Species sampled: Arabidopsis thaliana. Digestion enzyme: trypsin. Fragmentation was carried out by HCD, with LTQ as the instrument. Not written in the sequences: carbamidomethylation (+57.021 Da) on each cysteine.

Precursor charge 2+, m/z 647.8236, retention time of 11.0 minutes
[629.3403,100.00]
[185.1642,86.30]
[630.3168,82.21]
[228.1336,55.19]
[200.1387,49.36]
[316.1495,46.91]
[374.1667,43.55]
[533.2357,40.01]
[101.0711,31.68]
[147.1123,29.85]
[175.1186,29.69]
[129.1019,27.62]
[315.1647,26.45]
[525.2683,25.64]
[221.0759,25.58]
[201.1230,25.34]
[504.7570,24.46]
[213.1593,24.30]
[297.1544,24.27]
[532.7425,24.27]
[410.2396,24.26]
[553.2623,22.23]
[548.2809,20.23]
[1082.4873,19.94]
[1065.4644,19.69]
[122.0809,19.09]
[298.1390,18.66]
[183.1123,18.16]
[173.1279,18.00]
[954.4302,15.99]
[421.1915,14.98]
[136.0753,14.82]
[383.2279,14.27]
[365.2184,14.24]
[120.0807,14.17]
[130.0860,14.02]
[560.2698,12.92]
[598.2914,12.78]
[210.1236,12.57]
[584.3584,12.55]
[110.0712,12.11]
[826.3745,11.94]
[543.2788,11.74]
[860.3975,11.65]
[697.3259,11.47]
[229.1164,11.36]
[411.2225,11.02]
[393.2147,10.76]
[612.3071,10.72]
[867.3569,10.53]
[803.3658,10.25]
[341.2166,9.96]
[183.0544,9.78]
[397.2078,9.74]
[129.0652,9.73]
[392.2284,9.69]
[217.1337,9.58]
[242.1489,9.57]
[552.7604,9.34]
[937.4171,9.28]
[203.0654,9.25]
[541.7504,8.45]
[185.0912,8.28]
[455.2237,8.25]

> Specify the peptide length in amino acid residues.
10 residues.

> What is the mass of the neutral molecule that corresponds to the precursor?
Mass (neutral) 1293.633 Da, computed as (m/z − 1.00728) × 2.

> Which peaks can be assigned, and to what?
147.1123 (y1), 397.2078 (y3), 560.2698 (y4), 697.3259 (y5), 826.3745 (y6), 954.4302 (y7), 1082.4873 (y8), 541.7504 (y8^2), 598.2914 (y9^2), 213.1593 (b2), 341.2166 (b3), 129.1019 (y1-18), 130.0860 (y1-17), 1065.4644 (y8-17), 532.7425 (y8-18^2), 533.2357 (y8-17^2), 185.1642 (a2), 101.0711 (imm. Q), 110.0712 (imm. H), 136.0753 (imm. Y)

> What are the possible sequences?
VIQQEHYSYK
Estimated confidence: 0.99